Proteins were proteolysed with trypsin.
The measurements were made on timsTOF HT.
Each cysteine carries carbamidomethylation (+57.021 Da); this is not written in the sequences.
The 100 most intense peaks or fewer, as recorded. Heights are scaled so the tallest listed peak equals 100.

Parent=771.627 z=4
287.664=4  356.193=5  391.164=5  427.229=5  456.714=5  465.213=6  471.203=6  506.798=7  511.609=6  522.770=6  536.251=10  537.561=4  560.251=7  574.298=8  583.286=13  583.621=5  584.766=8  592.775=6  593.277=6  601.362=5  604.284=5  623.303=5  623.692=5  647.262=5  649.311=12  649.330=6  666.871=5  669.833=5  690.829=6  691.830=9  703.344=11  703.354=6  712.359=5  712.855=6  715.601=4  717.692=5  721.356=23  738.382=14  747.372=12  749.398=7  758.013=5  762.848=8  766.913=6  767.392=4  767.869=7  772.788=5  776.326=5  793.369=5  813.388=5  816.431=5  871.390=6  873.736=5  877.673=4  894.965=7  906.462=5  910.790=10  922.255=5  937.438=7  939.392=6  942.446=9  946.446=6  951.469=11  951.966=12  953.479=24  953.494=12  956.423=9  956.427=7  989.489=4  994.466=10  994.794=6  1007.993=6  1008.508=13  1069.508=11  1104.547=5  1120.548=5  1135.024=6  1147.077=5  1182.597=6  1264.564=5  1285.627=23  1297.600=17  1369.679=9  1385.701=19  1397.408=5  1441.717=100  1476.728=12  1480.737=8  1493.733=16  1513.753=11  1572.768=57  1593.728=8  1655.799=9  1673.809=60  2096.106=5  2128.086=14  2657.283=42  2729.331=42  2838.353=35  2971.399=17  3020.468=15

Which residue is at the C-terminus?
Arginine (R).

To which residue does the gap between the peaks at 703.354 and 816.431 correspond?
The peaks are 113.077 apart, matching leucine or isoleucine (L/I) with residue mass 113.084.

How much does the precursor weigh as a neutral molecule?
Neutral mass = 4 × (m/z − 1.00728) = 3082.479 Da.

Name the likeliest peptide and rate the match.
{"LNQAGGDHYIIDLTMGVSSSAHIEYHVR": 0.99}

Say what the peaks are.
574.298  y4
287.664  y4 2+
703.354  y5
816.431  y6
953.494  y7
1285.627  y11
1441.717  y13
721.356  y13 2+
1572.768  y14
1673.809  y15
951.469  y17 2+
1007.993  y18 2+
2128.086  y19
2657.283  y24
356.193  b3
427.229  b4
793.369  b8
956.423  b9
1069.508  b10
1182.597  b11
1297.600  b12
649.311  b12 2+
937.438  b26 3+
712.359  y13-H2O 2+
712.855  y13-NH3 2+
1655.799  y15-H2O
942.446  y17-H2O 2+
2838.353  y26-H2O
1476.728  y27-H2O 2+
776.326  b8-NH3
939.392  b9-NH3
583.286  b11-NH3 2+
1493.733  b14-H2O
747.372  b14-H2O 2+
813.388  b15-NH3 2+
951.966  y17 2+ 13C

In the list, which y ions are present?
y4, y5, y6, y7, y11, y13, y14, y15, y17, y18, y19 and y24.